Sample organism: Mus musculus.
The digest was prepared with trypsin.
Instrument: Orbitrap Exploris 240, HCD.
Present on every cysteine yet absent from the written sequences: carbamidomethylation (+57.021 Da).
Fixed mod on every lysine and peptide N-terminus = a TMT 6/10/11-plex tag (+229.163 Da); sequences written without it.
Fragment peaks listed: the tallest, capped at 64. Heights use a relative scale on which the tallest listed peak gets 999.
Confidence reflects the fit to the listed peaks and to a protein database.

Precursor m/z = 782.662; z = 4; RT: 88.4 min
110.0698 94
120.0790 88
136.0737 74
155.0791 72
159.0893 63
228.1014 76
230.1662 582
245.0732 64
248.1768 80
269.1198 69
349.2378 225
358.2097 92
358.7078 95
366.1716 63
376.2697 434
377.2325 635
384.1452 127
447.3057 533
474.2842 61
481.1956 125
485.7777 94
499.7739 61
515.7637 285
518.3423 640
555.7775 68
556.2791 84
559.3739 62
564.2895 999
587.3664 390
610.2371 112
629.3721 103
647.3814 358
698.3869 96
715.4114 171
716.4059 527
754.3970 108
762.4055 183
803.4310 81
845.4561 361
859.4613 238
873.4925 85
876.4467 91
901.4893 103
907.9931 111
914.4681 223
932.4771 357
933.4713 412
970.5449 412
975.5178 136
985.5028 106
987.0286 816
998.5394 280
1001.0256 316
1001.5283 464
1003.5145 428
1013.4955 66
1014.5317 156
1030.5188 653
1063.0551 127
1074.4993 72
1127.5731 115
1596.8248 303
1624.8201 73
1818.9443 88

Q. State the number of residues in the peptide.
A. Residue count: 25.

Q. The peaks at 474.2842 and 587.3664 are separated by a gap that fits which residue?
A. With a residue mass of 113.0841, leucine or isoleucine (L/I) matches the gap of 113.0822.

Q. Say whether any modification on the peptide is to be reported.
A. Nope.

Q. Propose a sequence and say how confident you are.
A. FPLEESAPPGPRPLPWPPGNDEAAK
ID confidence: 99%
Close rivals: none

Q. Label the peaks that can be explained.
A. 120.0790 -> F immonium, 155.0791 -> int. PG, 159.0893 -> W immonium, 230.1662 -> whole tag, 245.0732 -> int. DE, 269.1198 -> int. PGN, 349.2378 -> a1+, 366.1716 -> int. PPGN, 376.2697 -> y1+, 377.2325 -> b1+, 384.1452 -> int. PGND, 447.3057 -> y2+, 474.2842 -> b2+, 481.1956 -> int. PPGND, 515.7637 -> y8++, 518.3423 -> y3+, 555.7775 -> y9-NH3++, 556.2791 -> y9-NH3++ isotope, 559.3739 -> a3+, 564.2895 -> y9++, 587.3664 -> b3+, 610.2371 -> int. PPGNDE, 629.3721 -> y4-H2O+, 647.3814 -> y4+, 716.4059 -> b4+, 754.3970 -> b12++, 762.4055 -> y5+, 859.4613 -> b14++, 876.4467 -> y6+, 907.9931 -> b15++, 914.4681 -> b6-H2O+, 932.4771 -> b6+, 933.4713 -> y7+, 975.5178 -> a7+, 985.5028 -> b7-H2O+, 1001.0256 -> b16++, 1001.5283 -> b16++ isotope, 1003.5145 -> b7+, 1013.4955 -> y8-NH3+, 1014.5317 -> y17++, 1030.5188 -> y8+, 1063.0551 -> y18++, 1127.5731 -> y9+

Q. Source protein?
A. Protein PRRC2A (Prrc2a, Q7TSC1), residues 854 to 878.

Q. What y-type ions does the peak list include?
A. y1, y2, y3, y4, y5, y6, y7, y8, y9, y17 and y18.

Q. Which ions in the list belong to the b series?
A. b1, b2, b3, b4, b6, b7, b12, b14, b15 and b16.